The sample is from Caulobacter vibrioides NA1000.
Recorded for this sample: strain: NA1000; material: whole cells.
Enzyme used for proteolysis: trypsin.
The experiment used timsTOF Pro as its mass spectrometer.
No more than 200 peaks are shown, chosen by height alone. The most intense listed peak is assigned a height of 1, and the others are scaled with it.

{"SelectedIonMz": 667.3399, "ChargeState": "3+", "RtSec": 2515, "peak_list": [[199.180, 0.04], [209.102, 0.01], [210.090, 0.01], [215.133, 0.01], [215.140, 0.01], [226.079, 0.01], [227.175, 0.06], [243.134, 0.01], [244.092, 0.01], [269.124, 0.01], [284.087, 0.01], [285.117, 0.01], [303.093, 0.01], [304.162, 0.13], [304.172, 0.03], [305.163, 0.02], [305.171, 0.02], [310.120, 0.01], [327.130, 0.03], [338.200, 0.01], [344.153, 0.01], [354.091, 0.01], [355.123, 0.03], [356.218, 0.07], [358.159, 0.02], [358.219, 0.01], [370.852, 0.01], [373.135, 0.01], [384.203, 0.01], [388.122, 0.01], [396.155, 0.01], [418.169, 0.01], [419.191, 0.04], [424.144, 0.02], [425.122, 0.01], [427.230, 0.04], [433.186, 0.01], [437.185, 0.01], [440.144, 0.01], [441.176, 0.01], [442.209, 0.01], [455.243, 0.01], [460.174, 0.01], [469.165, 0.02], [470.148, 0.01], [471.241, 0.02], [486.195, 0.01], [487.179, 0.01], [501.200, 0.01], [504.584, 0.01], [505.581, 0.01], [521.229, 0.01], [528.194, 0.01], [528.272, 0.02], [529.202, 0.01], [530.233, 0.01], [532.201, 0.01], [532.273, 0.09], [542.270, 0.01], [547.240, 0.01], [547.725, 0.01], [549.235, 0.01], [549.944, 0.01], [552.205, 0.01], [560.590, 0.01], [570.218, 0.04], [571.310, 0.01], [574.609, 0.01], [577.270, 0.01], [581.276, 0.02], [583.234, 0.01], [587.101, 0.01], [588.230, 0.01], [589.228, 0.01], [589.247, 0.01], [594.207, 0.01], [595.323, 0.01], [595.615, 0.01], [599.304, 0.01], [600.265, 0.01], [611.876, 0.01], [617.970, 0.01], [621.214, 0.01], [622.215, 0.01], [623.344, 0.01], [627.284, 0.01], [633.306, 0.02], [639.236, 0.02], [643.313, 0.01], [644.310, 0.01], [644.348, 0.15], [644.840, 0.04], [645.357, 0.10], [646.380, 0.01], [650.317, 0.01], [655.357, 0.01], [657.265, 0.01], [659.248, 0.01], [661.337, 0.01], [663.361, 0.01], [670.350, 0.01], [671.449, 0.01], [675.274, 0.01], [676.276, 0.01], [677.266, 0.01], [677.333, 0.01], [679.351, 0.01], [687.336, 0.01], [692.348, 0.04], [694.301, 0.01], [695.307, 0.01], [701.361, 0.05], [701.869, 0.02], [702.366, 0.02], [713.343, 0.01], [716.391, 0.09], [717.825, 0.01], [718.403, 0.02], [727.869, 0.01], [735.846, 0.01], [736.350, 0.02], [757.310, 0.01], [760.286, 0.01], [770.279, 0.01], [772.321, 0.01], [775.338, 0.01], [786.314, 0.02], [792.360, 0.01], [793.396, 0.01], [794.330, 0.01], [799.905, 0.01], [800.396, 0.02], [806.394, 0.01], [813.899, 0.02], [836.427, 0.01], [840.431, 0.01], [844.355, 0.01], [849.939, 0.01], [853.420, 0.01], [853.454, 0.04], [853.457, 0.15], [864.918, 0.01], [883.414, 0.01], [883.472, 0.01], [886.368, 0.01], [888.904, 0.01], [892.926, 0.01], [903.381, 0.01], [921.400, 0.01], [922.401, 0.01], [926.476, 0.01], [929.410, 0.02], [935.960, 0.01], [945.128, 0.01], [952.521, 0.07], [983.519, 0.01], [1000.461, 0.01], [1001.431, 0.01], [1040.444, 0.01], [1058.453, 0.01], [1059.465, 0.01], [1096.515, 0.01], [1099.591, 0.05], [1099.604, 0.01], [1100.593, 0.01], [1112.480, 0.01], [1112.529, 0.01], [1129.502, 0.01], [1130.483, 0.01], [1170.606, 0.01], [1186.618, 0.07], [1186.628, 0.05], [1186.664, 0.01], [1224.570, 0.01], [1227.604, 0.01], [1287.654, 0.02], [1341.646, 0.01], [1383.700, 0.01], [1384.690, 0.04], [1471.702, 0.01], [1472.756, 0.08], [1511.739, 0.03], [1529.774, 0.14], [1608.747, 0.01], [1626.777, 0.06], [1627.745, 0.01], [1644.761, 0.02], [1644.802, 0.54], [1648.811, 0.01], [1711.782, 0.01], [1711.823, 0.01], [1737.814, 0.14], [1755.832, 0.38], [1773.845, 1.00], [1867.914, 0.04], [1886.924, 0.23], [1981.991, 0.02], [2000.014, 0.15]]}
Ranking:
1. LLEN[+0.9840]GANTSFVHALLDER 99%
Mods: deamidation on N4; Chemical formula: C87H138N24O30; Error: -1.6 ppm; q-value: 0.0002; Taxon: Caulobacter vibrioides; Residues the ladder does not order: A13-L14, E17-R18
Annotated peaks: y_2 at 304.162, y_3 at 419.191, y_4 at 532.273, y_6 at 716.391, y_7 at 853.454, y_7++ at 427.230, y_8 at 952.521, y_9 at 1099.591, y_10 at 1186.618, y_12++ at 701.361, y_13 at 1472.756, y_14 at 1529.774, y_15 at 1644.802, y_16 at 1773.845, y_17 at 1886.924, b_2 at 227.175, b_3 at 356.218, b_4 at 471.241, b_5 at 528.272, b_6 at 599.304, b_7 at 713.343, y_7-NH3 at 836.427, y_12-H2O at 1383.700, y_12-NH3 at 1384.690, y_12-H2O++ at 692.348, y_13-H2O++ at 727.869, y_15-H2O at 1626.777, y_15-H2O++ at 813.899, y_16-H2O at 1755.832, b_9-H2O at 883.414, a_2 at 199.180, a_6 at 571.310, precursor-H2O+++ at 661.337, precursor at 2000.014, int HA at 209.102, int LE-CO at 215.140, int LE at 243.134, int N[+0.9840]GA at 244.092, int LEN[+0.9840] at 358.159, int EN[+0.9840]GA at 373.135, int FVH at 384.203, int FVHA at 455.243, y_2 iso1 at 305.163, y_12++ iso1 at 701.869, y_12++ iso2 at 702.366, y_9 iso1 at 1100.593